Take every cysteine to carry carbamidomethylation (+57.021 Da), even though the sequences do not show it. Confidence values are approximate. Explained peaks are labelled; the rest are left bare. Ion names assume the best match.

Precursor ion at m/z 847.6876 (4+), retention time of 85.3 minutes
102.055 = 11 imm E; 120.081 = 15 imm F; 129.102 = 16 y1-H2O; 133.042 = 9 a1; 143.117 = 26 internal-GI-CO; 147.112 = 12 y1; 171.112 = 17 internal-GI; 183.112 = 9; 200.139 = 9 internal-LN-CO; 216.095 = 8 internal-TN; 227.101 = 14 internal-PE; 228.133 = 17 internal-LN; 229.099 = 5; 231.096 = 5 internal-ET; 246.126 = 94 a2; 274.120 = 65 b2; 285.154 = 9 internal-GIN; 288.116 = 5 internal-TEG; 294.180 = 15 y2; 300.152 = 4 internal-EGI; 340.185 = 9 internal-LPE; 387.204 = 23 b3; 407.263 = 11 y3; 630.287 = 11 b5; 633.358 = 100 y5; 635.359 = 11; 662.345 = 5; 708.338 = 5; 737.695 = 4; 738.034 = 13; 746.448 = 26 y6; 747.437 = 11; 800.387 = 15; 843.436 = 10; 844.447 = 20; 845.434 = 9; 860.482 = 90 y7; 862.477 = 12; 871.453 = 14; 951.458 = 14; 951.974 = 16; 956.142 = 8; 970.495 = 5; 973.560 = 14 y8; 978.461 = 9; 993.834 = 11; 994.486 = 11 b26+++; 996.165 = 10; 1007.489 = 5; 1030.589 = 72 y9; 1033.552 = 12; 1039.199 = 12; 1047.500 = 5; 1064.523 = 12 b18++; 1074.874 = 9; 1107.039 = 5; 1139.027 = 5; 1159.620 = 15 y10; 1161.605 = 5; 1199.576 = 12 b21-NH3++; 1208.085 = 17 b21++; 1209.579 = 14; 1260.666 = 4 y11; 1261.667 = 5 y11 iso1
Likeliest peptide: CLLNETTNNKNEKELVLNTEGINLPELFK
Confidence: probable, 90%
Modified residues: only the fixed ones | Formula: C147H243N39O50S | Calculated mass: 3386.7392 Da | Mass error: -5.3 ppm | Share of listed intensity explained: 73% | Protein match: DNA-directed RNA polymerase I subunit RPA1 (POLR1A, O95602) | Stretches of unproven order: C1-L2, N4-E5, T6-N18, P25-E26

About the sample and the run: The biological source of the sample is Homo sapiens. Sample details: extract: whole proteome; method: triplex SILAC (light/medium/heavy), basic reversed-phase fractionation, Q Exactive; silac mix: light lenalidomide 1 uM, medium lenalidomide 10 uM, heavy DMSO; fraction: 19. Digestion of the proteins employed trypsin. Note that fragmentation was by HCD.